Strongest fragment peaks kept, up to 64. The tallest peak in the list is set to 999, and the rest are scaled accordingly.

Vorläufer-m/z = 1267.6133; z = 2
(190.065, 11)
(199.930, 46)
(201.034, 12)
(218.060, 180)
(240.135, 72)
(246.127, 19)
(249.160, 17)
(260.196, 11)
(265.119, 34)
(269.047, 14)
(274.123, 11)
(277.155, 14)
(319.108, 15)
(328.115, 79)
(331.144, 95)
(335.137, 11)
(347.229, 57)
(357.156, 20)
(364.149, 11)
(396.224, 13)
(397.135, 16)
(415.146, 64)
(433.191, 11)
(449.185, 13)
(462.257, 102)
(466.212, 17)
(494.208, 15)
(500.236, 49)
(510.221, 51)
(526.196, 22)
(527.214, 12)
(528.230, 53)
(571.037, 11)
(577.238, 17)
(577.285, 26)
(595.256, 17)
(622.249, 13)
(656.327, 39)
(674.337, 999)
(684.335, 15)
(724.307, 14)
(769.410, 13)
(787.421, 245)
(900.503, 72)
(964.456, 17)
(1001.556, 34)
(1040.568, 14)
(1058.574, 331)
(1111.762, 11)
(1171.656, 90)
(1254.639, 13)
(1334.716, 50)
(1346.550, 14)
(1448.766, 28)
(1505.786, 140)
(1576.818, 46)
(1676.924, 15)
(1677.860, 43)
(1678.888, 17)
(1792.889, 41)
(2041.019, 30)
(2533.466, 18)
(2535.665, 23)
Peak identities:
- 260.20: y(2) +LK
- 347.23: y(3) +S
- 462.26: y(4) +D
- 577.29: y(5) +D
- 674.34: y(6) +P
- 787.42: y(7) +L
- 900.50: y(8) +L
- 1001.56: y(9) +T
- 1058.57: y(10) +G
- 1171.66: y(11) +I
- 1334.72: y(12) +Y
- 1448.77: y(13) +N
- 1505.79: y(14) +G
- 1576.82: y(15) +A
- 1677.86: y(16) +T
- 1792.89: y(17) +D
- 2041.02: y(19) +TF
- 218.06: b(2) +GC(cam)
- 331.14: b(3) +I
- 494.21: b(4) +Y
- 595.26: b(5) +T
- 656.33: y(6)-H2O
- 769.41: y(7)-H2O
- 1040.57: y(10)-H2O
- 577.24: b(5)-H2O
- 724.31: b(6)-H2O
- 1346.55: b(12)-NH3
- 190.07: a(2)
- 466.21: a(4)
- 246.13: internal-C(cam)I-CO
- 249.16: internal-IY-CO
- 265.12: internal-YT
- 274.12: internal-C(cam)I
- 277.16: internal-IY
- 328.12: internal-PDD
- 335.14: internal-GNY
- 364.15: internal-TFD
- 415.15: internal-PDDS
- 527.21: internal-YTFD
- 528.23: internal-PDDSL
Shortlist:
  GC(cam)IYTFDTAGNYIGTLLPDDSLK [0.99]
Mods: carbamidomethylation on C2
Calculated monoisotopic mass: 2533.2047 Da
Bonds covered: 20 of 22
From protein: Tetratricopeptide repeat protein (FUT82_11740, A0A0B7H223)
Neutral mass: 2533.212 Da

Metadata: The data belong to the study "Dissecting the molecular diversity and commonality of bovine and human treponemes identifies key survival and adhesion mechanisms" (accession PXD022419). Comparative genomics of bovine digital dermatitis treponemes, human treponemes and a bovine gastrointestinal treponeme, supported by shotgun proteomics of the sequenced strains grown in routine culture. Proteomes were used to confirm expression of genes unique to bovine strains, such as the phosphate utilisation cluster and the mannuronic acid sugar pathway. Sample conditions: organism: Treponema phagedenis; material: cell pellet. Proteolytic enzyme: trypsin. MS instrument: Q Exactive.